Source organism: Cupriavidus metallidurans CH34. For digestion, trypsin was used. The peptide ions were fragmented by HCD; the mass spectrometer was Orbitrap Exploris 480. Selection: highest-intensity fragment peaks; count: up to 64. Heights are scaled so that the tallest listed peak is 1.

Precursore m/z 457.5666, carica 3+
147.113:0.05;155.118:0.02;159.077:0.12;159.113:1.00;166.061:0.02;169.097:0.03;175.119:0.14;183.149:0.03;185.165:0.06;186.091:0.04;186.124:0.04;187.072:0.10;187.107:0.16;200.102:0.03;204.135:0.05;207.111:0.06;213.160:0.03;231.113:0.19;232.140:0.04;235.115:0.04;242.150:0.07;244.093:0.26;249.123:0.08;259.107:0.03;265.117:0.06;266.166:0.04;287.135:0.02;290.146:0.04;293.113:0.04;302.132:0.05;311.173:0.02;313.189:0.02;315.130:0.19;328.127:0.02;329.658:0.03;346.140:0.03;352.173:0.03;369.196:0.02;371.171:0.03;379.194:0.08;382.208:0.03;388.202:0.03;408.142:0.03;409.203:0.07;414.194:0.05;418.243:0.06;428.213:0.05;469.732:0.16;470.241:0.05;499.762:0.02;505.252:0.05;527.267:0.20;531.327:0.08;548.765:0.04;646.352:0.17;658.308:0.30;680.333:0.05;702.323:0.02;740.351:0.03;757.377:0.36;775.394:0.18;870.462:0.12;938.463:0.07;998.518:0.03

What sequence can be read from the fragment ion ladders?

Converting the precursor at m/z 457.5666 (3+) to neutral mass gives 1369.678 Da.

y fragments, read from the C-terminus, starting with one water and one proton (19.018):
y1 175.119: +156.101 = R
y2 232.140: +57.021 = G
y3 369.196: +137.056 = H
y4 470.241: +101.045 = T
y5 527.267: +57.026 = G
y6 658.308: +131.041 = M
y7 757.377: +99.069 = V
y8 870.462: +113.085 = L/I
y ion 998.518: +128.056 = maybe Q, or A + G; order not shown
Delta (MH+ - last y): 372.17 = a mass that would fit W + W

b ladder, read from the N-terminal end, beginning with a proton (1.007):
b2 187.107: +186.100 = maybe S + V; order not shown
b3 302.132: +115.025 = D

Given the precursor mass, the b ion at 302.132 and the y ion at 998.518 break bonds that are 71.04 apart: A

Reading, N- to C-terminus: [186.100 Da]DA[128.056 Da]LVMGTHGR (unresolved stretches are given as masses). Read L as L or I.

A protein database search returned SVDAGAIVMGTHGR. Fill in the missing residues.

SV accounts for the 186.100 gap (calc. 186.100).
GA accounts for the 128.056 gap (calc. 128.059).
Total: 1369.677 Da calculated, 1369.678 Da from the precursor.

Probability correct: 0.99
Fragment annotation:
159.077 GT internal
159.113 a2
169.097 b2-H2O
175.119 y1
185.165 IV-CO internal
187.072 DA internal
187.107 b2
200.102 AGA internal
213.160 IV internal
232.140 y2
242.150 GAI internal
244.093 DAG internal
302.132 b3
313.189 AGAI internal
315.130 DAGA internal
329.658 y6++
352.173 y3-NH3
369.196 y3
379.194 y7++
470.241 y4
499.762 y10++
527.267 y5
658.308 y6
740.351 y7-NH3
757.377 y7
870.462 y8
998.518 y10
Probably co-isolated: EFSAYEDLKDR [z=3] - y2 290.146, y3 418.243, y4 531.327, y5 646.352, y6 775.394